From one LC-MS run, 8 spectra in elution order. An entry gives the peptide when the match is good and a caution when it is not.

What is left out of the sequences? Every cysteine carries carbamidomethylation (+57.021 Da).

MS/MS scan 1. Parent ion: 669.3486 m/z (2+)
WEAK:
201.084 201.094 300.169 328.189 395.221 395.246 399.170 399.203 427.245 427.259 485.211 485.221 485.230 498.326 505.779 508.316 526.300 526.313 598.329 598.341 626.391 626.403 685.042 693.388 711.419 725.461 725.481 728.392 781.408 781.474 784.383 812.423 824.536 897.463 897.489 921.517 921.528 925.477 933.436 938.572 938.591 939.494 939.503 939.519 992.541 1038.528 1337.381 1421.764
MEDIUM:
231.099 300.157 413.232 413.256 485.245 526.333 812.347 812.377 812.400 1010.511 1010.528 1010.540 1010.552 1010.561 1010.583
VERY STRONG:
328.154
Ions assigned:
ion	m/z
y2 +PD	231.10
y3 +P	328.15
y9	812.38
y10 +L	925.48
y11 +I	1038.53
b2 +EA	201.08
b3 +V	300.16
b4 +I	413.23
b5 +L	526.33
b10	939.52
b11 +A	1010.55
b4-H2O	395.22
b5-H2O	508.32
b10-H2O	921.52
b11-H2O	992.54
Peptide: EAVILPSASAAPPD
Probability correct: 99%
Alternatives: -

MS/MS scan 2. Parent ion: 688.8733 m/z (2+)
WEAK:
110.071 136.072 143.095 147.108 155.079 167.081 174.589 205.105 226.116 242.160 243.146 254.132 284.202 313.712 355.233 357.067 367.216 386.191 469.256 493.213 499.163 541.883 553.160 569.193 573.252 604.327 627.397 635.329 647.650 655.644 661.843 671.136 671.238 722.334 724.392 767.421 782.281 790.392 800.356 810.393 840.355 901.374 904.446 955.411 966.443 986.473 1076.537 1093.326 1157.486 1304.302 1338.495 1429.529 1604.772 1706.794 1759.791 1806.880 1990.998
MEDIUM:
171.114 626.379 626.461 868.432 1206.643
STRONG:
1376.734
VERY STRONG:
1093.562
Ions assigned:
ion	m/z
y4	469.26
y7 +WNV	868.43
y10 +IPQ	1206.64
b2 +GL	171.11
b3 +I	284.20
b10	1093.56
b10-NH3	1076.54
immonium H	110.07
Peptide: GLIPQWNVNAHK
Probability correct: 30%
Alternatives: none of these - 70%

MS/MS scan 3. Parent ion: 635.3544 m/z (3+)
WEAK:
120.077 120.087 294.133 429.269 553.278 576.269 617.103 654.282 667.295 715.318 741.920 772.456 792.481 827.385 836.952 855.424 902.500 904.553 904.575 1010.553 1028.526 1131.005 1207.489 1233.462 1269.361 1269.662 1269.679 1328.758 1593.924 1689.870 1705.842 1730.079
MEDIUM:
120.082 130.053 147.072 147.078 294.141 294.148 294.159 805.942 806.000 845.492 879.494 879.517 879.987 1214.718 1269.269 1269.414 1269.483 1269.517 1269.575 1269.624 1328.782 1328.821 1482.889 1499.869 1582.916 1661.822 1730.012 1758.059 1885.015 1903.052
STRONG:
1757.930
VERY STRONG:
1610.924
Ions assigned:
ion	m/z
y1 +Q	147.08
y2 +F	294.15
y5 +PGQ	576.27
b8	904.58
b11 +PVN	1214.72
b12 +N	1328.78
b14++ +PG	741.92
b15 +Q	1610.92
b16++ +F	879.49
y15-NH3++	836.95
a15	1582.92
immonium F	120.08
Peptide: LTIAVLHRPVNNPGQFQ
Probability correct: 25%
Alternatives: none of these - 75%

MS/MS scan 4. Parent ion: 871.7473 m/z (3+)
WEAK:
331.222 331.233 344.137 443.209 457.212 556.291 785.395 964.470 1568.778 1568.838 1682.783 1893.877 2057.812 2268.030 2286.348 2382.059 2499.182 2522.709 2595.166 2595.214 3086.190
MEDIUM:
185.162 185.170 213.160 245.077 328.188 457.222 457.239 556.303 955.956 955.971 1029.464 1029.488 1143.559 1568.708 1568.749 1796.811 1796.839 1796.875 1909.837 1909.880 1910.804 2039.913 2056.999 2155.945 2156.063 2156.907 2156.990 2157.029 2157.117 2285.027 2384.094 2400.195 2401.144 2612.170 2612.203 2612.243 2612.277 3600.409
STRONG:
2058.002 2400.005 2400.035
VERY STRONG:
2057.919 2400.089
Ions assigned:
ion	m/z
y2 +RR	331.22
y13	1568.75
y14 +N	1682.78
y15 +N	1796.84
y16++ +N	955.96
y17 +F	2057.92
y17++	1029.46
y18 +V	2157.03
b2 +LV	213.16
b3 +D	328.19
b4 +E	457.22
b5 +V	556.30
y4-NH3	556.29
y16-NH3	1893.88
y17-H2O	2039.91
y19-H2O	2268.03
y20-NH3	2384.09
a2	185.16
Peptide: LVDEVFNNNPQ[Deamidated]ESYFVSGQNRR
Probability correct: 45%
Alternatives: LVDEVFNNNPQESYFVSGQN[Deamidated]RR - 15%; LVDEVFNNNPQESYFVSGQ[Deamidated]NRR - 15%; none of these - 25%

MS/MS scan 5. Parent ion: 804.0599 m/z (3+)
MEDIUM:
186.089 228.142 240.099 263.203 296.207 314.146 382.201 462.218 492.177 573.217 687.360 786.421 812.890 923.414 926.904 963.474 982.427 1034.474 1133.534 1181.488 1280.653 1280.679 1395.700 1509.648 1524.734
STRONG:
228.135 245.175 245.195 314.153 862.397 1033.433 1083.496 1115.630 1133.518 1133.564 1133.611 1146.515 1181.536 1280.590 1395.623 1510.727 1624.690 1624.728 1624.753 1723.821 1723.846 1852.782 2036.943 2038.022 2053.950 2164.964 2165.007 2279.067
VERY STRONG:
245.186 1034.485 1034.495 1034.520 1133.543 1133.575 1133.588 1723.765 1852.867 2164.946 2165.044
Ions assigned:
ion	m/z
y2 +LL	245.19
y6	687.36
y7 +V	786.42
b2 +VQ	228.14
b9	963.47
b10 +A	1034.50
b11 +V	1133.58
b12 +F	1280.65
b15 +DDN	1624.73
b16 +V	1723.82
b16++	862.40
b17 +E	1852.87
b20++ +QGQ	1083.50
b21 +L	2279.07
y20-H2O	2165.04
b18-NH3++	982.43
int QGQ	314.15
Peptide: VQVVNHNGDAVFDDNVEQGQLL
Probability correct: 90%
Alternatives: -

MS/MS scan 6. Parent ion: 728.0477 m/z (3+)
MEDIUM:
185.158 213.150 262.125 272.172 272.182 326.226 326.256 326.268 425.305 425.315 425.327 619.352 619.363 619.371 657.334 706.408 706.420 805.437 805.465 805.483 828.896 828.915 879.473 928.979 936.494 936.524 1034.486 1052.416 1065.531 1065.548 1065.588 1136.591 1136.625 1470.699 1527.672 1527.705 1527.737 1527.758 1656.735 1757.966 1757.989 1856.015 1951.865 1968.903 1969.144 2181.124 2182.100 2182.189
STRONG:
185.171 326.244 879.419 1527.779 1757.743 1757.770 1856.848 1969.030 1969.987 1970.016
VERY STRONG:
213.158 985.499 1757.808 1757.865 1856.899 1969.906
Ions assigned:
ion	m/z
y2 +PR	272.17
y5 +PHL	619.37
y6 +S	706.41
y7 +V	805.47
y8 +M	936.49
y9 +E	1065.55
y10 +A	1136.59
y13 +NGY	1470.70
y14 +G	1527.74
y15++ +E	828.90
y16 +T	1757.81
y16++	879.42
y17 +V	1856.90
y18 +L	1969.99
y18++	985.50
y18+++	657.33
b2 +VI	213.16
b3 +L	326.24
b4 +V	425.32
Peptide: VILVTEGNGYAEMVSPHLPR
Probability correct: 99%
Alternatives: -

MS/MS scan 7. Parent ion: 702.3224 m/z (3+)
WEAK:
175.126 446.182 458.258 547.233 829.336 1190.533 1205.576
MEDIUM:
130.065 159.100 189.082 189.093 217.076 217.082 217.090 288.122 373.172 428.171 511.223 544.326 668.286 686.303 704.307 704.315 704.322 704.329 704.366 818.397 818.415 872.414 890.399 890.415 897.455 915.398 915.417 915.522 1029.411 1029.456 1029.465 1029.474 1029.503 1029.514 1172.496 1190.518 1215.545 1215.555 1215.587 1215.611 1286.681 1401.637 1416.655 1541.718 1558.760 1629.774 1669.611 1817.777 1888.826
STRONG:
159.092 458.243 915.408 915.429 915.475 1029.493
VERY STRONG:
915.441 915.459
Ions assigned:
ion	m/z
y4	544.33
y6 +NC	818.40
y7 +P	915.44
y8 +N	1029.49
y9 +W	1215.56
y10 +W	1401.64
b4	373.17
b7 +TTE	704.31
b8 +W	890.40
b10 +WN	1190.52
b15	1817.78
b7-H2O	686.30
b10-H2O	1172.50
immonium W	159.09
Peptide: [Dimethyl]-SEAGTTEWWNPNCQQLR
Probability correct: 90%
Alternatives: -

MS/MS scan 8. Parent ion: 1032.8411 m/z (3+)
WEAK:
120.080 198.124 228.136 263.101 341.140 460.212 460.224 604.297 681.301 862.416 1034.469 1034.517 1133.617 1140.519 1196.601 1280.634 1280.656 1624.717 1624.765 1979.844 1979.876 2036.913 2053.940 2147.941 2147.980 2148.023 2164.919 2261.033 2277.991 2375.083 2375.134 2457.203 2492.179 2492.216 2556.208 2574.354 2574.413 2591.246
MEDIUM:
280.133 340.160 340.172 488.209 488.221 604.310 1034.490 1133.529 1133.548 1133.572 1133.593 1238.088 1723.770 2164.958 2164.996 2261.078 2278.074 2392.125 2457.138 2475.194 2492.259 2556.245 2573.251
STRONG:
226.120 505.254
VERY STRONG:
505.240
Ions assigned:
ion	m/z
y2 +NF	280.13
y4 +PQ	505.24
y5 +V	604.31
b2 +VQ	228.14
b10	1034.49
b11 +V	1133.57
b12 +F	1280.63
b15 +DDN	1624.72
b16 +V	1723.77
b16++	862.42
b22	2392.13
b22++	1196.60
y2-NH3	263.10
y4-NH3	488.21
b20-H2O	2147.98
b21-H2O	2261.08
b22-NH3	2375.13
b23-H2O	2475.19
b23-H2O++	1238.09
int PQ-CO	198.12
int PQ	226.12
int PQN	340.16
immonium F	120.08
Peptide: VQVVNHNGDAVFDDNVEQGQLLTVPQNF
Probability correct: 90%
Alternatives: -

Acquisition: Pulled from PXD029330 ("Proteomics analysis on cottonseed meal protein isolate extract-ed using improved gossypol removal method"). Taxon: Gossypium hirsutum. Experimental condition: material: cottonseed meal protein isolate; treatment: gossypol removal (phosphoric acid in ethanol). Protein digestion was performed with trypsin. Instrument of acquisition: TripleTOF 6600.